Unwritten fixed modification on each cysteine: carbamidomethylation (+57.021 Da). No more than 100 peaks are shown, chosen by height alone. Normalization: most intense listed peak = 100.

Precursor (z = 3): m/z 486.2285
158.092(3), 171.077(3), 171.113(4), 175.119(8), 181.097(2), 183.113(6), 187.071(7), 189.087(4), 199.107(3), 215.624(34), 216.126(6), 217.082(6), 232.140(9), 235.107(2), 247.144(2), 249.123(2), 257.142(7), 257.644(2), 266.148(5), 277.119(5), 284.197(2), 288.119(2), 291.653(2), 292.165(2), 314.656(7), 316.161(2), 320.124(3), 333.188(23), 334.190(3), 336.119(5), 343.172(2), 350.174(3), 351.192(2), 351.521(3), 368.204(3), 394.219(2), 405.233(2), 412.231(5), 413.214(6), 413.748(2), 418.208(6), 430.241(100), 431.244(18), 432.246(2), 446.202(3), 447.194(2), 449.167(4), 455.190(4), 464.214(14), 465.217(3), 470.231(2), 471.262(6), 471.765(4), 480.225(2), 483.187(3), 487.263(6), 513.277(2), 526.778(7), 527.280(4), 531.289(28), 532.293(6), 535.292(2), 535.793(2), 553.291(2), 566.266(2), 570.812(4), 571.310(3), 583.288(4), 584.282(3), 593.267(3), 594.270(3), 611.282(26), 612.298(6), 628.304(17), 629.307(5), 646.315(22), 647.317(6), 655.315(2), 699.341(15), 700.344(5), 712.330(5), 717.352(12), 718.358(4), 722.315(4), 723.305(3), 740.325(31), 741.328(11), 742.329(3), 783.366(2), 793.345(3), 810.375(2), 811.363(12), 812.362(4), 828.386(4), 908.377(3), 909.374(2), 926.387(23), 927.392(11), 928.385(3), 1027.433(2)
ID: KYGDFEADTPTGR - almost certain
Formula: C63H93N17O23
Calculated monoisotopic mass: 1455.6630 Da
Explained intensity: 84%
Cleavages seen: 10 of 12
Protein's organism: Aquifex aeolicus
Precursor neutral mass: 1455.664 Da
Order taken from the database: K1-Y2, G3-D4
Ions assigned:
158.09 y(1)-NH3
171.11 int(TP-CO)
175.12 y(1)
181.10 int(TP-H2O)
187.07 int(AD)
189.09 int(DT-CO)
199.11 int(TP)
215.62 y(4)^2
216.13 y(4)^2 13C
217.08 int(DT)
232.14 y(2)
249.12 int(FE-CO)
257.14 y(5)-H2O^2
257.64 y(5)-H2O^2 13C
266.15 y(5)^2
277.12 int(FE)
288.12 int(ADT)
292.17 b(2)
314.66 y(6)-H2O^2
316.16 y(3)-NH3
320.12 int(GDF)
333.19 y(3)
334.19 y(3) 13C
336.12 int(YGD)
350.17 y(7)-H2O^2
412.23 y(4)-H2O
413.21 y(4)-NH3
430.24 y(4)
431.24 y(4) 13C
432.25 y(4) 13C2
446.20 b(4)-H2O
449.17 int(GDFE)
464.21 b(4)
465.22 b(4) 13C
480.23 parent-H2O^3
483.19 int(YGDF)
513.28 y(5)-H2O
531.29 y(5)
532.29 y(5) 13C
583.29 a(5)
593.27 b(5)-H2O
611.28 b(5)
628.30 y(6)-H2O
629.31 y(6)-H2O 13C
646.32 y(6)
647.32 y(6) 13C
699.34 y(7)-H2O
700.34 y(7)-H2O 13C
712.33 a(6)
717.35 y(7)
718.36 y(7) 13C
722.32 b(6)-H2O
740.33 b(6)
741.33 b(6) 13C
742.33 b(6) 13C2
783.37 a(7)
793.35 b(7)-H2O
811.36 b(7)
812.36 b(7) 13C
828.39 y(8)-H2O
908.38 b(8)-H2O
909.37 b(8)-H2O 13C
926.39 b(8)
927.39 b(8) 13C
1027.43 b(9)

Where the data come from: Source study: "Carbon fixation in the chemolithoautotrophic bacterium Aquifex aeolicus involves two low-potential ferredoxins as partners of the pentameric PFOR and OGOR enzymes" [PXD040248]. The biological material was derived from Aquifex aeolicus. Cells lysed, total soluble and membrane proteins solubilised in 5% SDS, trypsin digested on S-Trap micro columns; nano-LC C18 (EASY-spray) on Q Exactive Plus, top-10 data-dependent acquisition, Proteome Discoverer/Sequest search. Sample details: strain: VF5; material: cells; medium: SME mineral medium with H2/CO2 and thiosulfate; time: late exponential phase; extract: soluble fraction. Digest: trypsin. Fragmentation was done with HCD.